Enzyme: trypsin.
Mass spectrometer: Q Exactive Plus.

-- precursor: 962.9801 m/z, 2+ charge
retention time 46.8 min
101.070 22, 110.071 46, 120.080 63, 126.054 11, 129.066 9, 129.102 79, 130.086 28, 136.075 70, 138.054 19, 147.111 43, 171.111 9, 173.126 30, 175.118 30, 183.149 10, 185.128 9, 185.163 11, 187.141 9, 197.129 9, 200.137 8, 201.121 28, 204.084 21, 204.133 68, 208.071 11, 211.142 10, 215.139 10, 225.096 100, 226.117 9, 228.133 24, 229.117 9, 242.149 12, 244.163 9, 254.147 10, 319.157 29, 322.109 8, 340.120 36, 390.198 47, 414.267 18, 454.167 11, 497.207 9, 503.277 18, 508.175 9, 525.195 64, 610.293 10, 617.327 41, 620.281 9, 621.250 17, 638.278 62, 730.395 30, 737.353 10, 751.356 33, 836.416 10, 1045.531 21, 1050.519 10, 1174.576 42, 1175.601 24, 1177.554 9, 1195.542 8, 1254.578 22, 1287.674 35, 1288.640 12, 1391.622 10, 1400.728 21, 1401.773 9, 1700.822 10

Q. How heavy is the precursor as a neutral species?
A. Subtract 1.00728 from the m/z and multiply the result by 2: 1923.946 Da.

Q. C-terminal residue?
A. It is lysine (K).

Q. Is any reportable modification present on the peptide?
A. No, nothing to report.

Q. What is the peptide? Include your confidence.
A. SHDNALIEDSIINIADGK, near certain

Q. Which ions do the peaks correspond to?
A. 147.111 is y1, 204.133 is y2, 319.157 is y3, 390.198 is y4, 503.277 is y5, 617.327 is y6, 730.395 is y7, 1045.531 is y10, 1174.576 is y11, 1287.674 is y12, 1400.728 is y13, 1700.822 is y16, 225.096 is b2, 340.120 is b3, 454.167 is b4, 525.195 is b5, 638.278 is b6, 751.356 is b7, 1195.542 is b11, 129.102 is y1-H2O, 130.086 is y1-NH3, 322.109 is b3-H2O, 508.175 is b5-NH3, 620.281 is b6-H2O, 621.250 is b6-NH3, 1177.554 is b11-H2O, 497.207 is a5, 610.293 is a6, 173.126 is int(SI-CO), 185.128 is int(AL), 200.137 is int(IN-CO), 201.121 is int(SI), 228.133 is int(IN), 110.071 is imm H

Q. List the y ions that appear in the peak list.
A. y1, y2, y3, y4, y5, y6, y7, y10, y11, y12, y13 and y16.

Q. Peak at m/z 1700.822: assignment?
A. Peak at m/z 1700.822, assigned y16: the last 16 residues (DNALIEDSIINIADGK), charge 1+.

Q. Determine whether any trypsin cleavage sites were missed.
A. Missed sites: 0.